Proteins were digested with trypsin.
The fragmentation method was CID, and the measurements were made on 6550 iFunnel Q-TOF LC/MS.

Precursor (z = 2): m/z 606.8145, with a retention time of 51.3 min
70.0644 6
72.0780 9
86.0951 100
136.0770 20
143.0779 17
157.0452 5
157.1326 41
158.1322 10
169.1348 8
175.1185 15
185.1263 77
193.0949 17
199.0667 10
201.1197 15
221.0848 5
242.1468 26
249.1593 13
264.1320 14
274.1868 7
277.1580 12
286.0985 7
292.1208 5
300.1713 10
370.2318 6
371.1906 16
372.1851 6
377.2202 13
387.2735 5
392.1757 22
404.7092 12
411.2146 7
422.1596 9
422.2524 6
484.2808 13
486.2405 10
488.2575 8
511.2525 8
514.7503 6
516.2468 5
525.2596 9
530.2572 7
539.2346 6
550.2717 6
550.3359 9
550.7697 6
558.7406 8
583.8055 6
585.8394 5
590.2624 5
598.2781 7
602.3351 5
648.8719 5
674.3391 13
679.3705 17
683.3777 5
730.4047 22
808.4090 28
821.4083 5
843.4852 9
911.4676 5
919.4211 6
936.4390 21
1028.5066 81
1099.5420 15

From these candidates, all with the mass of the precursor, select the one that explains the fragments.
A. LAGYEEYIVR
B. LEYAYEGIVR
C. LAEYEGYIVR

LAGYEEYIVR, labeled A. How many b and y ions match? 14 for A, 5 for B and 9 for C.

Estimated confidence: firm
Matched peaks: {"72.0780": "imm(V)", "86.0951": "imm(L/I)", "136.0770": "imm(Y)", "157.1326": "a2", "175.1185": "y1", "185.1263": "b2", "242.1468": "b3", "274.1868": "y2", "387.2735": "y3", "404.7092": "y6^2", "486.2405": "y7^2", "514.7503": "y8^2", "516.2468": "b5-H2O", "550.2717": "y9^2", "550.3359": "y4", "550.7697": "y9^2 M+1", "679.3705": "y5", "808.4090": "y6", "1028.5066": "y8", "1099.5420": "y9"}